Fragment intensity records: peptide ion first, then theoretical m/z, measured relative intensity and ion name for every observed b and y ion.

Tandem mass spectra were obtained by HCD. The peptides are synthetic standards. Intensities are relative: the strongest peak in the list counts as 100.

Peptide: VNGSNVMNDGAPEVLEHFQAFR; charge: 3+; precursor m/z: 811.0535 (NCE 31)
175.119 23 y1
214.119 24 b2
271.140 10 b3
358.172 10 b4
393.224 11 y3
403.209 5 y6^2+
472.215 25 b5
521.283 12 y4
524.272 8 y8^2+
571.283 11 b6
573.806 10 y9^2+
668.352 26 y5
686.854 100 y11^2+
722.373 7 y12^2+
750.883 22 y13^2+
805.410 34 y6
865.418 20 y15^2+
930.939 35 y16^2+
934.453 33 y7
980.473 15 y17^2+
1047.537 32 y8
1109.521 9 y20^2+
1146.605 17 y9
1372.701 71 y11
1500.759 9 y13

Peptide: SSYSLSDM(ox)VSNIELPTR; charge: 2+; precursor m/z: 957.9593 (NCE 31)
175.071 4 b2
175.119 8 y1
276.167 3 y2
338.135 7 b3
373.219 100 y3
425.167 12 b4
486.303 38 y4
538.251 4 b5
615.346 36 y5
728.430 14 y6
740.310 3 b7
745.880 1 y13^2+
789.396 1 y14^2+
842.473 18 y7
870.927 1 y15^2+
887.345 4 b8
929.505 71 y8
986.414 5 b9
1028.573 26 y9
1073.446 1 b10
1175.609 16 y10
1187.489 1 b11
1290.636 20 y11
1300.573 5 b12
1377.668 53 y12
1429.615 1 b13
1490.752 9 y13
1542.699 2 b14
1577.784 6 y14

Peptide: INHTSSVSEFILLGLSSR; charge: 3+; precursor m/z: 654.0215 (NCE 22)
175.119 2 y1
228.134 1 b2
262.151 9 y2
316.690 1 y6^2+
349.183 15 y3
373.232 3 y7^2+
429.774 2 y8^2+
462.267 18 y4
478.228 4 b9^2+
519.289 100 y5
551.762 24 b10^2+
608.304 43 b11^2+
632.373 40 y6
640.305 1 b6
664.846 39 b12^2+
721.388 11 b13^2+
739.373 3 b7
745.457 28 y7
749.899 9 b14^2+
806.441 1 b15^2+
826.405 1 b8
849.957 2 b16^2+
858.541 6 y8
955.448 7 b9
1005.609 2 y9
1102.516 15 b10
1215.600 11 b11
1221.684 1 y11
1328.684 5 b12

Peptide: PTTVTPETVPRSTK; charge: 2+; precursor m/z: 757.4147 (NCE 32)
147.113 1 y1
199.108 9 b2
300.155 13 b3
399.224 12 b4
500.271 11 b5
507.783 8 y9^2+
558.306 6 y10^2+
588.346 11 y5
597.324 1 b6
658.364 4 y12^2+
687.415 3 y6
708.888 3 y13^2+
726.367 1 b7
788.462 6 y7
917.505 4 y8
1014.558 100 y9
1115.605 34 y10
1214.674 9 y11
1315.722 7 y12
1416.769 2 y13

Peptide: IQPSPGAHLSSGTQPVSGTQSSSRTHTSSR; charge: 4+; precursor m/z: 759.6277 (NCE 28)
175.119 3 y1
242.150 38 b2
558.943 3 y16^3+
696.335 5 y13^2+
739.851 12 y14^2+
795.722 6 y23^3+
837.911 35 y16^2+
838.408 26 y25^3+
870.759 72 y26^3+
899.769 7 y27^3+
901.941 2 y17^2+
901.955 2 b19^2+
932.120 100 y28^3+
952.464 3 y18^2+
980.975 3 y19^2+
1024.491 9 y20^2+
1068.007 19 y21^2+
1124.549 10 y22^2+
1193.079 8 y23^2+
1349.150 2 y27^2+

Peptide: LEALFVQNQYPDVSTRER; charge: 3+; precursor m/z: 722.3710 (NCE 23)
175.119 22 y1
243.134 55 b2
314.171 48 b3
427.255 10 b4
561.781 9 y9^2+
574.324 8 b5
682.831 28 y11^2+
746.861 54 y12^2+
796.395 53 y13^2+
862.438 17 y7
869.929 100 y14^2+
915.493 15 b8
926.471 43 y15^2+
931.476 14 b16^2+
961.990 89 y16^2+
1026.511 18 y17^2+

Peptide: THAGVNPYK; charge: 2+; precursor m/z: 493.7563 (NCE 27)
147.113 31 y1
239.114 72 b2
310.151 21 b3
407.229 17 y3
443.233 45 y8^2+
580.284 39 b6
677.362 22 y6
748.399 100 y7

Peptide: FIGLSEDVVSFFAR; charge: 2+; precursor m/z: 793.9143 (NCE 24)
175.119 4 y1
246.156 5 y2
261.160 35 b2
318.181 42 b3
393.224 8 y3
431.265 15 b4
518.297 5 b5
540.293 10 y4
627.325 37 y5
663.838 8 y12^2+
720.380 7 y13^2+
726.393 30 y6
762.367 6 b7
825.462 13 y7
861.435 5 b8
940.489 27 y8
960.504 5 b9
1069.531 36 y9
1156.563 100 y10
1269.647 12 y11
1326.669 99 y12

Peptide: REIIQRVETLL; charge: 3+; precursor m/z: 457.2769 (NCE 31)
132.102 63 y1
245.186 5 y2
398.743 12 b6^2+
399.235 13 b3
448.277 6 b7^2+
512.319 7 b4
512.799 77 b8^2+
563.322 100 b9^2+
607.361 5 y10^2+
619.864 42 b10^2+

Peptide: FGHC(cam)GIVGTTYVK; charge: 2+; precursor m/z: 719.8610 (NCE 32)
147.113 35 y1
246.181 31 y2
342.156 68 b3
409.245 18 y3
502.187 22 b4
510.292 11 y4
515.742 4 b10^2+
549.287 3 y10^2+
559.208 12 b5
611.340 8 y5
617.816 100 y11^2+
646.327 24 y12^2+
668.361 38 y6
672.292 30 b6
767.430 42 y7
771.361 22 b7
828.382 6 b8
880.514 7 y8
929.430 8 b9
937.535 62 y9
1030.477 12 b10
1097.566 76 y10
1193.541 12 b11
1234.625 3 y11
1292.609 8 b12

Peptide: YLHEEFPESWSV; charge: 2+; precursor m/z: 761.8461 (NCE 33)
118.086 11 y1
205.118 54 y2
391.198 5 y3
414.214 26 b3
458.714 6 b7^2+
523.235 3 b8^2+
543.256 23 b4
566.751 4 b9^2+
672.299 47 b5
704.325 5 y6
819.367 100 b6
916.420 5 b7
1045.463 18 b8
1132.495 26 b9
1318.574 4 b10

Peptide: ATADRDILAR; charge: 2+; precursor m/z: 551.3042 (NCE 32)
173.092 19 b2
175.119 69 y1
246.156 11 y2
359.156 3 b4
359.240 9 y3
372.230 100 y6^2+
429.743 4 y7^2+
465.262 7 y8^2+
472.324 57 y4
515.257 5 b5
515.786 5 y9^2+
587.351 20 y5
630.284 47 b6
743.368 22 b7
856.452 27 b8
927.489 39 b9